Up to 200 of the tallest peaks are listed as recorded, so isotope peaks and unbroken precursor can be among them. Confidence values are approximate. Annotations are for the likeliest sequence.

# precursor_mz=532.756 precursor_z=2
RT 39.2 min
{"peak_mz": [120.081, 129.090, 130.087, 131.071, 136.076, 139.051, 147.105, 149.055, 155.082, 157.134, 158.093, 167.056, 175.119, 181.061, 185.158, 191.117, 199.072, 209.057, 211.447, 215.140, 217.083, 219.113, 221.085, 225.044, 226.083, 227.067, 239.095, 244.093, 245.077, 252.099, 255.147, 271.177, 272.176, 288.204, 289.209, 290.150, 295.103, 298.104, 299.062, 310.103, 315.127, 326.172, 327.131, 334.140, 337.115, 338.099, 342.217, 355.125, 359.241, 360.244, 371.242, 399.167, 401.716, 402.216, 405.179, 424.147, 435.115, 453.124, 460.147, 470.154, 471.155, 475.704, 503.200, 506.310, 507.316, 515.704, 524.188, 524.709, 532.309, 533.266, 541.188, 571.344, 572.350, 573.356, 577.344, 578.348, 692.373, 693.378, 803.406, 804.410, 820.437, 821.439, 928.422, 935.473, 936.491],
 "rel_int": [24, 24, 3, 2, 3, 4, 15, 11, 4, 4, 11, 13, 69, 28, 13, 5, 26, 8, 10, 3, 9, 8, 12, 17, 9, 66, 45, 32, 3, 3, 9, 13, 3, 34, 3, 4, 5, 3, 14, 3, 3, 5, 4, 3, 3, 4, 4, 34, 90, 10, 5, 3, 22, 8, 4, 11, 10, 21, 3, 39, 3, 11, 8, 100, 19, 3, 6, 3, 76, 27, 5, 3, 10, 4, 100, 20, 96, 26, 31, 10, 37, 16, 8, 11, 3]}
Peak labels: F immonium = 120.081, y1-17 = 158.093, y1 = 175.119, internal AF-28 = 191.117, a2 = 217.083, internal AF = 219.113, b2-18 = 227.067, internal DQ = 244.093, b2 = 245.077, y2-17 = 271.177, y2 = 288.204, y2 13C = 289.209, internal AFA = 290.150, internal DAF = 334.140, y3-17 = 342.217, b3-18 = 355.125, y3 = 359.241, y3 13C = 360.244, y7-18^2 = 401.716, y7-18^2 13C = 402.216, internal DAFA = 405.179, b4-18 = 470.154, b4-18 13C = 471.155, y4 = 506.310, y4 13C = 507.316, b5-18 = 541.188, y5 = 577.344, y5 13C = 578.348, y6 = 692.373, y6 13C = 693.378, y7-17 = 803.406, y7-17 13C = 804.410, y7 = 820.437, y7 13C = 821.439
Putative peptide: EDQDAFALR, probability 99%
Calculated monoisotopic mass: 1063.4934 Da
Protein: Thiolase (pcaF, Q2YKP8)
Position in protein: 179-187
Species: Brucella abortus
Order not fixed by the main ion series: E1-D2

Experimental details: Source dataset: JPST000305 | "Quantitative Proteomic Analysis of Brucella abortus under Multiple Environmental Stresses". The sample was prepared from Brucella abortus. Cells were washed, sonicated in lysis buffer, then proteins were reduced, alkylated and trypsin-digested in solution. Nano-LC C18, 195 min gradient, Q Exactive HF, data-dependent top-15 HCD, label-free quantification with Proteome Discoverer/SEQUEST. The enzyme used for digestion was trypsin.